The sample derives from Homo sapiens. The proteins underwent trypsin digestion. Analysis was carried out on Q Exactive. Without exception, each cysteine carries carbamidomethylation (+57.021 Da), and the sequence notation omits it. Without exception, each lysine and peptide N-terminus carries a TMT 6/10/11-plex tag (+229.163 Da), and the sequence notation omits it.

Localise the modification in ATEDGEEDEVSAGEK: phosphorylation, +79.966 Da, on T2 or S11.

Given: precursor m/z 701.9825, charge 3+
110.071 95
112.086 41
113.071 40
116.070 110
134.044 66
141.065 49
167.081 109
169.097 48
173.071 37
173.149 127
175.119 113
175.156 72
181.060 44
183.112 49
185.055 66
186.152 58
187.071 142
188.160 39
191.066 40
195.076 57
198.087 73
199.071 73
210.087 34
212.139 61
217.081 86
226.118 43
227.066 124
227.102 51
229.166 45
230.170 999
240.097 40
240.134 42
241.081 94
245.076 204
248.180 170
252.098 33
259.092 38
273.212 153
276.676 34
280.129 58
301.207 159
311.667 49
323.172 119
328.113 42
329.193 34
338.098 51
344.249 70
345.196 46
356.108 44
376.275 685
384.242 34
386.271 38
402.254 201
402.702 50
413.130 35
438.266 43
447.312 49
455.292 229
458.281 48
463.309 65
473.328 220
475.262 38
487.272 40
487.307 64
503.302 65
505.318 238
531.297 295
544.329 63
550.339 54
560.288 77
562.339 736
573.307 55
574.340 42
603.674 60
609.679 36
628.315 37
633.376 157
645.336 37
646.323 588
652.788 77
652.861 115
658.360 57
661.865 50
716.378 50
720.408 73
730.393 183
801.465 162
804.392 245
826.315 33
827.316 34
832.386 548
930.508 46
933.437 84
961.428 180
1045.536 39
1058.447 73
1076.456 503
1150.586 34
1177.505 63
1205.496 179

ion(s): b4+ at 646.323, b6+ at 832.386 and b8+ at 1076.456 | fits: S11 | does not fit: T2. Site: S11. Peptide: ATEDGEEDEVS(ph)AGEK.

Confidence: 0.99
Peaks accounted for: {"int. GE": 187.071, "int. ED-CO": 217.081, "int. ED-H2O": 227.066, "intact tag": 230.170, "int. EE-H2O": 241.081, "int. ED": 245.076, "int. EE": 259.092, "a1+": 273.212, "b1+": 301.207, "y1+": 376.275, "b2-H2O+": 384.242, "b2+": 402.254, "y2-H2O+": 487.307, "a3+": 503.302, "y2+": 505.318, "b3+": 531.297, "y3-H2O+": 544.329, "y3+": 562.339, "b4-H2O+": 628.315, "y4+": 633.376, "b4+": 646.323, "y6-H3PO4+": 801.465, "a6+": 804.392, "b6+": 832.386, "y7-H3PO4+": 930.508, "a7+": 933.437, "b7+": 961.428, "y8-H3PO4+": 1045.536, "b8-H2O+": 1058.447, "b8+": 1076.456, "a9+": 1177.505, "b9+": 1205.496}